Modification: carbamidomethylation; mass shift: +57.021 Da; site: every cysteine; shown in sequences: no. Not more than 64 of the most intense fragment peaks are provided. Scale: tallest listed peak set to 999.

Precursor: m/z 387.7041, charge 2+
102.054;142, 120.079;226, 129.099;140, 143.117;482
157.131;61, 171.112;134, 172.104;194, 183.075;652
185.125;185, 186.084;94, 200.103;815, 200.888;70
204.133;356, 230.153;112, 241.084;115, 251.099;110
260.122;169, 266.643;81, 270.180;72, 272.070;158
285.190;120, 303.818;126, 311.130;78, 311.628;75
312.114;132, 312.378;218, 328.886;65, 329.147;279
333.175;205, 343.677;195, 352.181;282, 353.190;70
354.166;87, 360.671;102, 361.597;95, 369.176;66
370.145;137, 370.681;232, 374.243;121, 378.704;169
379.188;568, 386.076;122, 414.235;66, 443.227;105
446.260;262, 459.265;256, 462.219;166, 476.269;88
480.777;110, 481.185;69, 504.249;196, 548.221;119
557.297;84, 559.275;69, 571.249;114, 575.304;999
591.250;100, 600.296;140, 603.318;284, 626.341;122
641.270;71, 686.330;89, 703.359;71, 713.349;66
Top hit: AQELEGK
Confidence: high
Alternative assignments: none in contention
Modifications: none; Calculated mass: 773.3919 Da; Error: +2.2 ppm; Intensity explained: 42%; Bonds covered: 5 of 6; From protein: Apolipoprotein L2 (APOL2, Q9BQE5); Taxon: Homo sapiens; Neutral mass: 773.394 Da
Annotated peaks: 102.054: imm E, 183.075: b2-NH3, 200.103: b2, 204.133: y2, 311.130: b3-H2O, 329.147: b3, 333.175: y3, 352.181: y6^2, 379.188: precursor-NH3^2, 446.260: y4, 557.297: y5-H2O, 575.304: y5, 686.330: y6-NH3, 703.359: y6

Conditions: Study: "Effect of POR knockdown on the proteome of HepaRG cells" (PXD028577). The biological material was derived from Homo sapiens. The sample: strain: HepaRG; material: differentiated HepaRG cells. Digestion protease: trypsin. Data were collected on 6550 iFunnel Q-TOF LC/MS.